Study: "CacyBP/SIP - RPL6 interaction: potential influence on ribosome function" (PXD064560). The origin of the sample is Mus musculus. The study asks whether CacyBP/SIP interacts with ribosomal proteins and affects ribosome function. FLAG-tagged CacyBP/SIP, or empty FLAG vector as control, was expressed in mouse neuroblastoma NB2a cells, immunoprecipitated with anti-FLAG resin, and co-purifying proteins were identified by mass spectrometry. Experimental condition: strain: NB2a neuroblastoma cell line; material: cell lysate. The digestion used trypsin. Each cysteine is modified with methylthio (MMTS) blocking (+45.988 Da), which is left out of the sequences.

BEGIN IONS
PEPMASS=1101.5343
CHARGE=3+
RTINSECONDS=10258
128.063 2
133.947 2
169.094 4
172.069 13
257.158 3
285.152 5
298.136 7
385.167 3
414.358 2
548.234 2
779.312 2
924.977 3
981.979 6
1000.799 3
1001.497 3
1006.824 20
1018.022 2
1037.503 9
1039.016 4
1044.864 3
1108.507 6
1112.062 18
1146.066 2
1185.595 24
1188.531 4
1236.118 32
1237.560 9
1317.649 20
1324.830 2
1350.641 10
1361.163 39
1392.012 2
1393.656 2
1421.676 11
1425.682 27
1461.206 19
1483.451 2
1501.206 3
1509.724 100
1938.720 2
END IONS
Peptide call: GNIPAESYTFFIDILLDTIRDEIAGCIEK (90%)
Modifications: only the fixed ones
Calculated mass: 3301.6251 Da
Precursor error: -13.3 ppm
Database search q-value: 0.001
Protein match: 26S proteasome non-ATPase regulatory subunit 8 (Psmd8, Q9CX56)
Location: 252-280
Measured neutral mass: 3301.581 Da
Residues whose order the peaks leave open: G1-N2, F11-I12, D13-D17, T18-K29
Matched peaks:
169.094,internal-PA
172.069,b2
257.158,a3
285.152,b3
298.136,internal-PAE
385.167,internal-PAES
981.979,y17^2
1006.824,y26^3
1112.062,y19^2
1185.595,y20^2
1236.118,y21^2
1317.649,y22^2
1361.163,y23^2
1393.656,y12
1425.682,y24^2
1461.206,y25^2
1501.206,y26-NH3^2
1509.724,y26^2